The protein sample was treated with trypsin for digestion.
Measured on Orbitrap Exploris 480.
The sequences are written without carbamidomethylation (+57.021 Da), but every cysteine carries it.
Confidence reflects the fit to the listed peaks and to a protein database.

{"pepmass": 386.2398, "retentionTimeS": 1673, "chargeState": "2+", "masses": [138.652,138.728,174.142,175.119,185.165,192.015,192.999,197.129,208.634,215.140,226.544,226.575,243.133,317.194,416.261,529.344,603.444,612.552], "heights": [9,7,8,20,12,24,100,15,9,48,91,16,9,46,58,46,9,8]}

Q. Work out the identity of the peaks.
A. 175.12 (y1+), 208.63 (y4++), 215.14 (a2+), 243.13 (b2+), 317.19 (y3+), 416.26 (y4+), 529.34 (y5+)

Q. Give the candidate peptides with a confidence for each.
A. EIIVAAR [almost certain, 99%]

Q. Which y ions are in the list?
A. y1, y3, y4 and y5.

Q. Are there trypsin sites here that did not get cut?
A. Zero.